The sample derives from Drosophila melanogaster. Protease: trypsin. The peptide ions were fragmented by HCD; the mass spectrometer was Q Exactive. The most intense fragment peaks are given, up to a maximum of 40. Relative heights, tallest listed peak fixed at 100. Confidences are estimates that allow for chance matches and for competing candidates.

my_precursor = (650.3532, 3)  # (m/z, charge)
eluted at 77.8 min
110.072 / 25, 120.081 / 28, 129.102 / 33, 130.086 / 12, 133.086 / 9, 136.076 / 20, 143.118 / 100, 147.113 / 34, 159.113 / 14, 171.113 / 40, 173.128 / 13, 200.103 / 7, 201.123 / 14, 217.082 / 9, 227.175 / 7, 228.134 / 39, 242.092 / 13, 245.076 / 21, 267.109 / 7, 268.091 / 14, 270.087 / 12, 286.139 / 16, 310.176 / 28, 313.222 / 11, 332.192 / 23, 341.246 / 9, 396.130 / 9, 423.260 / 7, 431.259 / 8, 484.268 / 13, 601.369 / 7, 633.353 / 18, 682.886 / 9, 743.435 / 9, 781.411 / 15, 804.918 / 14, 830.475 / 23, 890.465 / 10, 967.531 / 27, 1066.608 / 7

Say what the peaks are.
y1 +K 147.113, y3 +GQ 332.192, y4 +V 431.259, y6 +GL 601.369, y8 +AA 743.435, y9 +S 830.475, y10 +H 967.531, y10++ 484.268, y11 +V 1066.608, y14++ +GAA 633.353, y15++ +V 682.886, y17++ +DE 804.918, b2 +GL 171.113, b3 +G 228.134, y1-H2O 129.102, y1-NH3 130.086, a2 143.118, int. GAA 200.103, int. DE-CO 217.082, int. DE 245.076, int. GLD 286.139, Imm-H 110.072

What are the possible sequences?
{"GLGLDEVGAAVHSAAGLVGQK": "99%"}